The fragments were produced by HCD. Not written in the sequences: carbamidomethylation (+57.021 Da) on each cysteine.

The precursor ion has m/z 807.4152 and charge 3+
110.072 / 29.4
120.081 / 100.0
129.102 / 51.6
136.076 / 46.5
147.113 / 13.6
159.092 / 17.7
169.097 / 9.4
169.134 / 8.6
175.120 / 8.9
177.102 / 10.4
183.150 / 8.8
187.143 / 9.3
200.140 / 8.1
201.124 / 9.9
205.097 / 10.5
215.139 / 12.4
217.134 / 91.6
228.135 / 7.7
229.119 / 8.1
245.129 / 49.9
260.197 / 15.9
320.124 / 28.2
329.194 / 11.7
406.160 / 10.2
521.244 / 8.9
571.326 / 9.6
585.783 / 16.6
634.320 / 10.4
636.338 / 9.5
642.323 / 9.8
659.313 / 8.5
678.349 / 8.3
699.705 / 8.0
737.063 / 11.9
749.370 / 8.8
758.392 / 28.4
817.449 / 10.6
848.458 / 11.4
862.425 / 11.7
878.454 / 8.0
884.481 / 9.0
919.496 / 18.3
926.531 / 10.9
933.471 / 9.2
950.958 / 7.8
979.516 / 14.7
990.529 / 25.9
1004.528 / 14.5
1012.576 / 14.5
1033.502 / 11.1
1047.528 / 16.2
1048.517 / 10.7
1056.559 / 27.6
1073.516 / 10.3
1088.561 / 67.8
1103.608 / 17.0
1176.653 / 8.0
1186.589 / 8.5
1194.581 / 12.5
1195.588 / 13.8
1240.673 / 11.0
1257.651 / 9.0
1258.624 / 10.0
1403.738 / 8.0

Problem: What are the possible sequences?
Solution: FPPATENFLYHLAAAEQM[Oxidation]LKI - very strong

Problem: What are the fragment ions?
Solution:
110.072 → immonium H
120.081 → immonium F
136.076 → immonium Y
169.097 → int(PA)
187.143 → y3^2
217.134 → a2
245.129 → b2
260.197 → y2
659.313 → b11^2
758.392 → y20^3
848.458 → y7
919.496 → y8
926.531 → y9-64
950.958 → b17^2
990.529 → y9
1004.528 → y17^2
1056.559 → y19-64^2
1088.561 → y19^2
1103.608 → y10
1240.673 → y11
1403.738 → y12